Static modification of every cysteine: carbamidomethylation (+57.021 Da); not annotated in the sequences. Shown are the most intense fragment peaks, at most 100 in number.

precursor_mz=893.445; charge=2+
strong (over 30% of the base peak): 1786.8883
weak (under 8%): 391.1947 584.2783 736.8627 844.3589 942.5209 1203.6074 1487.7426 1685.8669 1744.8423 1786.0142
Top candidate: NSDEADLVPAK[hydroxyisobutyryl]EANVK
Estimated confidence: speculative
Competing matches: NSDEADLVPAKEANVK[hydroxyisobutyryl] - speculative
Same sequence; the site is what is uncertain.
Precursor neutral mass: 1784.875 Da
What each peak is for the leading candidate: y8 = 942.5209, b8 = 844.3589

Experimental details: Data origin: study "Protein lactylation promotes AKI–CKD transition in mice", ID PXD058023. The analysed material came from Mus musculus. Experimental condition: material: kidney. The protease here was trypsin. Instrument used: timsTOF Pro. Where isotope peaks gave a fragment's charge, it was converted to its singly charged m/z.